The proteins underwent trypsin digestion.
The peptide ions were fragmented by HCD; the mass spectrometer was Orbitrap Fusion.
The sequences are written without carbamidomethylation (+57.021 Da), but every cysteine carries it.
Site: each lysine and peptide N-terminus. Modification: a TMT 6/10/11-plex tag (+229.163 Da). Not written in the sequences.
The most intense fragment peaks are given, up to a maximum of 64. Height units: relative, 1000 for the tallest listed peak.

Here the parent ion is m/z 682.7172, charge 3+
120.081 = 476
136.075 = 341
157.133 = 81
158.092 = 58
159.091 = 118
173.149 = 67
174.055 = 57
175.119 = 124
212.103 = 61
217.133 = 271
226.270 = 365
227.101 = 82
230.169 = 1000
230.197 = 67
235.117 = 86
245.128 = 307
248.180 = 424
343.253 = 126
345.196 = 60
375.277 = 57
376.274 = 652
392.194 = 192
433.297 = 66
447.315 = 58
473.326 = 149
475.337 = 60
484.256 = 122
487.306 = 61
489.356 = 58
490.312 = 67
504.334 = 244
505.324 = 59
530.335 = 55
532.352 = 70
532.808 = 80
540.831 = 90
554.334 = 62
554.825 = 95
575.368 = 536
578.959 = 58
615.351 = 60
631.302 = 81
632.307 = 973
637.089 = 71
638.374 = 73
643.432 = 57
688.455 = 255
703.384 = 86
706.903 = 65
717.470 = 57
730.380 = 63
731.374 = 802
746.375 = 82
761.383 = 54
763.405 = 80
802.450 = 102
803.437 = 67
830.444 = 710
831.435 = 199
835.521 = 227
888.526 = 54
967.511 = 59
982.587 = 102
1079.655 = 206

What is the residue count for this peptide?
Residues: 14.

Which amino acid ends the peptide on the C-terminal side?
Lysine, written K.

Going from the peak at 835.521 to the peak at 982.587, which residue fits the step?
The step is 147.066; phenylalanine (F) has residue mass 147.068 and matches it.

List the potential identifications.
DTADVVHPFFLAQK
Chance of being right: 0.99

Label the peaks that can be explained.
120.081 (immonium F); 217.133 (PF-CO internal); 230.169 (tag ion); 235.117 (HP internal); 245.128 (PF internal); 345.196 (b1); 376.274 (y1); 392.194 (PFF internal); 484.256 (b7²⁺); 487.306 (y2-NH3); 504.334 (y2); 575.368 (y3); 632.307 (b4); 688.455 (y4); 703.384 (a5); 731.374 (b5); 802.450 (a6); 830.444 (b6); 835.521 (y5); 967.511 (b7); 982.587 (y6); 1079.655 (y7)

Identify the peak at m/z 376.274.
The signal at m/z 376.274 corresponds to y1, namely the last residue (K), charge 1+.

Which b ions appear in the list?
b1, b4, b5, b6 and b7.